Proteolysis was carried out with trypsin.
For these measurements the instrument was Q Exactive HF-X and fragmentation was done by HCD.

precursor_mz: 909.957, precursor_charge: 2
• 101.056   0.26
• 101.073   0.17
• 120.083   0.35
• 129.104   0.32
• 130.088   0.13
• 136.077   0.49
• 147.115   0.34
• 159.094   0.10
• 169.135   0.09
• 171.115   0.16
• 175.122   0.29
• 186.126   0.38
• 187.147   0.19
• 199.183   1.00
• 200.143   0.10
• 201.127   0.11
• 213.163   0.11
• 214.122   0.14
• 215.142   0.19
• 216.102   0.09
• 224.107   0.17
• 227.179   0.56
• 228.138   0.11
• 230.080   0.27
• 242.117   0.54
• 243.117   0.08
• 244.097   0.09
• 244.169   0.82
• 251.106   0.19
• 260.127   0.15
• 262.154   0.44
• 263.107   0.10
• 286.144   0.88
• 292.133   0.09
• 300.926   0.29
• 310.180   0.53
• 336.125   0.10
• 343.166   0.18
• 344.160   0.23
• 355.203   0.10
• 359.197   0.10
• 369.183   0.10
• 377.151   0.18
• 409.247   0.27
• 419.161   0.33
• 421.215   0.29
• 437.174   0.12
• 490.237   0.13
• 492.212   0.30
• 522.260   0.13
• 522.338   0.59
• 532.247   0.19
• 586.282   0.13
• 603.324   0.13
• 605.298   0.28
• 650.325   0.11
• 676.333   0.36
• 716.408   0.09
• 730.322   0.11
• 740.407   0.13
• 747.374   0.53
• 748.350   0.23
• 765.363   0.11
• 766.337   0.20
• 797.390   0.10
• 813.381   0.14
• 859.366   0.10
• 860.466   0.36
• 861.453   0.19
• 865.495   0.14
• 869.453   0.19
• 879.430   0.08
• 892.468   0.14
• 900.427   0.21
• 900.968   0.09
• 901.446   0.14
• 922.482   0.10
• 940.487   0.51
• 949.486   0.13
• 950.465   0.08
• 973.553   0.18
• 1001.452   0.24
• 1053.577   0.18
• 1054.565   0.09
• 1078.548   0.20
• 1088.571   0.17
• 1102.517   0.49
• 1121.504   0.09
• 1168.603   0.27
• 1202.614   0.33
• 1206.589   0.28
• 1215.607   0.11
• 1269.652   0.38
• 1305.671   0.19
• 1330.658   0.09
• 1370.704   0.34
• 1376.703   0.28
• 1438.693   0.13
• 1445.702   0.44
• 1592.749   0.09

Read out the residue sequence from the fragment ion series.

Precursor m/z 909.957 at 2+ works out to 1817.899 Da neutral mass.

y ions in order from the C-terminus, measured from water plus a proton (19.018):
y1 147.115: +128.097 = K
y2 310.180: +163.065 = Y
y3 409.247: +99.067 = V
y4 522.338: +113.091 = L/I
y? 740.407: +218.069 = a gap, perhaps A + M(+15.99), or M + S
y? 869.453: +129.046 = E
y? 940.487: +71.034 = A
y? 1053.577: +113.090 = L/I
y? 1168.603: +115.026 = D
y? 1269.652: +101.049 = T
y? 1370.704: +101.052 = T
From the last y ion to the whole peptide (MH+): 448.20 = residues left unassigned

b series, N-terminal end first, starting from the mass of a proton (1.007):
b2 171.115: +170.108 = a gap, perhaps A + V, or G + L/I
b3 286.144: +115.029 = D
b? 766.337: +480.193 = residues left unassigned
b? 950.465: +184.128 = a gap, perhaps A + L/I

b 286.144 plus y 1370.704 differs from the neutral mass plus two protons by 163.07 = Y

Sequence with mass gaps: (170.108 Da)DYTTDLAE(218.069 Da)LVYK. Leu and Ile weigh the same, so both are written L.

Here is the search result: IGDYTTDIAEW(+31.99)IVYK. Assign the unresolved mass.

IG weighs 170.106, for the gap of 170.108.
W(+31.99) weighs 218.069, for the gap of 218.069.
Total: 1817.872 Da calculated, 1817.899 Da from the precursor.

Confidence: 90%
Marked peaks:
129.104  y1-H2O
130.088  y1-NH3
136.077  immonium Y
147.115  y1
159.094  immonium W
171.115  b2
286.144  b3
310.180  y2
336.125  GDY internal
409.247  y3
419.161  AEW(+31.99) internal
437.174  GDYT internal
522.338  y4
532.247  b5-H2O
740.407  y5
766.337  b7
869.453  y6
901.446  parent-NH3++
922.482  y7-H2O
940.487  y7
950.465  b9
1053.577  y8
1168.603  y9
1269.652  y10
1370.704  y11